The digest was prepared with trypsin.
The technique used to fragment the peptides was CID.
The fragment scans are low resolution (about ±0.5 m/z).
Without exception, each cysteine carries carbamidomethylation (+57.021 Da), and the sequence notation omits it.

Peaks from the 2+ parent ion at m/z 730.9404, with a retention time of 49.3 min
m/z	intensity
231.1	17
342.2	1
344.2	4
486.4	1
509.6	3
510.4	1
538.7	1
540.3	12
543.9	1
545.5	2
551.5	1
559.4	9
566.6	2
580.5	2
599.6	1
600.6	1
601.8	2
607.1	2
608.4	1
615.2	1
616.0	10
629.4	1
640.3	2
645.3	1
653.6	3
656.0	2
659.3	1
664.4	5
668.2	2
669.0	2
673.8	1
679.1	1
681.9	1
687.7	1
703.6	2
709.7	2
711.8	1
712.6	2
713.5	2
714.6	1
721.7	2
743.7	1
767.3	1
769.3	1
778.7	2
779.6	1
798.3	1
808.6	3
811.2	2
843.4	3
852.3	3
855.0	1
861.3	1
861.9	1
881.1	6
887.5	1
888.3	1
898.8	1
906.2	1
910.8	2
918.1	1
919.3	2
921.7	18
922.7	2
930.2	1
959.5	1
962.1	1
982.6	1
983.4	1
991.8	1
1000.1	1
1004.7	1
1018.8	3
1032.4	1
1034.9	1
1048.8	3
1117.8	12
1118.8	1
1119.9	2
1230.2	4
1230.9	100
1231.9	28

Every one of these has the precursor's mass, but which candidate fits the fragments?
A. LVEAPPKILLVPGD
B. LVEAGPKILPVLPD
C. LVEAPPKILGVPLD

Choice B (LVEAGPKILPVLPD). Matched ions (b and y): 7 for A, 17 for B and 13 for C.

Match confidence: 99%
Annotated peaks: 231.1 = y2 | 344.2 = y3 | 540.3 = y5 | 559.4 = b11^2 | 616.0 = b12^2 or y12-H2O^2 | 653.6 = y6 | 808.6 = b8 | 921.7 = b9 | 922.7 = b9 isotope | 1018.8 = b10 | 1048.8 = y10 | 1117.8 = b11 | 1118.8 = b11 isotope | 1230.9 = b12 | 1231.9 = b12 isotope